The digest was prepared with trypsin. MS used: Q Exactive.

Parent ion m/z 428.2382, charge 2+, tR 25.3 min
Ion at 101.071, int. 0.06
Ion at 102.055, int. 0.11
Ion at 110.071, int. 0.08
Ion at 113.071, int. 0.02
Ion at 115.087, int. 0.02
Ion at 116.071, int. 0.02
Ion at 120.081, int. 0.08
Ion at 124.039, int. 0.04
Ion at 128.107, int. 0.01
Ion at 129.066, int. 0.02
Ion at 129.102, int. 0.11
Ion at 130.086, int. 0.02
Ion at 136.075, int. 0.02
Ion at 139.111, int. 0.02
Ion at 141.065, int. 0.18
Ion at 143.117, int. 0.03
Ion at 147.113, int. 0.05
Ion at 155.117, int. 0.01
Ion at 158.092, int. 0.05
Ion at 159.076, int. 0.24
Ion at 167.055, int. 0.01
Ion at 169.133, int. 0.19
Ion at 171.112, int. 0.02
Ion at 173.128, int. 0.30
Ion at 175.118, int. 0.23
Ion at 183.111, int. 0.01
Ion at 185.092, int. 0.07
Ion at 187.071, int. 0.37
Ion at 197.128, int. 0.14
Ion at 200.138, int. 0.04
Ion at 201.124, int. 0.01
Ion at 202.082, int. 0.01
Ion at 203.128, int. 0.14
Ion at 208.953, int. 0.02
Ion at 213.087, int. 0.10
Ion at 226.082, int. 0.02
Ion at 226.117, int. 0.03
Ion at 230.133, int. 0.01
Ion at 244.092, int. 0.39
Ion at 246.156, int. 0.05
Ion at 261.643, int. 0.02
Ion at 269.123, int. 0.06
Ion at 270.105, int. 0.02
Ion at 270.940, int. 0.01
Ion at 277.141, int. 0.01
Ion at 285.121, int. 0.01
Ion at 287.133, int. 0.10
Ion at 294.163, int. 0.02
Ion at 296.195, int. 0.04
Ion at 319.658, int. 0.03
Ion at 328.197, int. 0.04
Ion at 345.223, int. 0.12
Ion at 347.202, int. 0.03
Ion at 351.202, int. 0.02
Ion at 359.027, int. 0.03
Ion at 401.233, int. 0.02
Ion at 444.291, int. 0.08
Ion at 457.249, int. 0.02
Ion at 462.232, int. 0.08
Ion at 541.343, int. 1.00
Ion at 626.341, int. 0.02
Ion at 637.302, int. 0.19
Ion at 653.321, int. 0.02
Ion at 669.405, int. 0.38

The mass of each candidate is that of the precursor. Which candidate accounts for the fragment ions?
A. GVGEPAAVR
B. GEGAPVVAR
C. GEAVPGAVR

GEGAPVVAR, labeled B. b and y ions matched in the spectrum: 2 for A, 8 for B and 4 for C.

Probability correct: 99%
Explained peaks: 101.071 GA-28 internal, 102.055 Imm-E, 129.066 GA internal, 143.117 VA-28 internal, 158.092 y1-17, 159.076 a2, 169.133 PV-28 internal, 171.112 VA internal, 175.118 y1, 187.071 b2, 197.128 PV internal, 226.082 b3-18, 226.117 GAP internal, 244.092 b3, 246.156 y2, 296.195 PVV internal, 328.197 y3-17, 345.223 y3, 444.291 y4, 541.343 y5, 669.405 y7